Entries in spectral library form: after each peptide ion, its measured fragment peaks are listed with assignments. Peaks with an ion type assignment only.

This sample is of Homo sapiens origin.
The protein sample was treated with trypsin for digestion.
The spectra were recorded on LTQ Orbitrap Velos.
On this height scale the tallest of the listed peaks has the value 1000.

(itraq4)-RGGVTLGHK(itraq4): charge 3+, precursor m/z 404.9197
#1 291.217 1000 = y1+
#2 214.642 734 = y2++
#3 485.299 717 = y3+
#4 597.363 586 = b5-H2O+
#5 243.153 383 = y3++
#6 428.277 353 = y2+
#7 110.072 338 = Imm-H
#8 615.374 288 = b5+
#9 299.186 238 = b5-H2O++
#10 514.326 219 = b4+
#11 785.481 199 = b7+
#12 308.191 171 = b5++
#13 587.379 157 = a5+
#14 700.464 154 = a6+
#15 195.089 109 = int. GH
#16 145.109 99 = whole tag
#17 497.299 93 = b4-NH3+
#18 757.486 84 = a7+
#19 167.094 80 = int. GH-CO
#20 393.243 75 = b7++
#21 728.459 69 = b6+
#22 398.918 67 = precursor-H2O+++
#23 257.666 66 = b4++
#24 410.267 47 = y2-H2O+
#25 364.733 45 = b6++
#26 398.229 44 = b3-NH3+
#27 415.257 43 = b3+
#28 447.776 41 = y8-H2O++
ID confidence: confident